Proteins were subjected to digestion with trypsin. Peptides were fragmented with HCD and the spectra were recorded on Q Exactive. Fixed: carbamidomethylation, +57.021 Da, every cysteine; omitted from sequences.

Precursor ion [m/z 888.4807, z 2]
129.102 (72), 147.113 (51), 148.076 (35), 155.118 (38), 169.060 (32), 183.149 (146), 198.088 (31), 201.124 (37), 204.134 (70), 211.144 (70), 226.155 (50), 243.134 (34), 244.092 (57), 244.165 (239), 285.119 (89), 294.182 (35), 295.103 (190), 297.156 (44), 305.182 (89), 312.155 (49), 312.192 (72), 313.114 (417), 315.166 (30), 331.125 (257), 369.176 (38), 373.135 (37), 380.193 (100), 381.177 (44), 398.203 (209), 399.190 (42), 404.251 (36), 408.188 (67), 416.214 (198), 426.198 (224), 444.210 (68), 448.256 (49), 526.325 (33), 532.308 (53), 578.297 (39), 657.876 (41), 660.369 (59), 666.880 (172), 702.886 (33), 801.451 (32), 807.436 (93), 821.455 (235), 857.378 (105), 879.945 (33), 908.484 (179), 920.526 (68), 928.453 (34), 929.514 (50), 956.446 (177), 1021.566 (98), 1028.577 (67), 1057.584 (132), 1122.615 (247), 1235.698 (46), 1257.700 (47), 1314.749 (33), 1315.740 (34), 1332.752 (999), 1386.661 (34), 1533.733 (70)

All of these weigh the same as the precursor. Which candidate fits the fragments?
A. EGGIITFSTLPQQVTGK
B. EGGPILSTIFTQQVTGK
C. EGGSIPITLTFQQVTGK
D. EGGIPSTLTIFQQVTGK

Answer: C (EGGSIPITLTFQQVTGK). Series b and y, matched ions: 7 for A, 10 for B, 16 for C and 11 for D.

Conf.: 0.99
Assigned peaks:
mz,ion
147.113,y1
204.134,y2
305.182,y3
404.251,y4
532.308,y5
660.369,y6
807.436,y7
908.484,y8
1021.566,y9
1122.615,y10
1235.698,y11
1332.752,y12
666.880,y12++
244.092,b3
331.125,b4
444.210,b5
129.102,y1-H2O
1314.749,y12-H2O
657.876,y12-H2O++
169.060,b2-H2O
313.114,b4-H2O
426.198,b5-H2O
416.214,a5
183.149,internal-IP-CO
201.124,internal-SI
211.144,internal-IP
294.182,internal-PIT-H2O
312.192,internal-PIT
315.166,internal-GGSI
526.325,internal-PITLT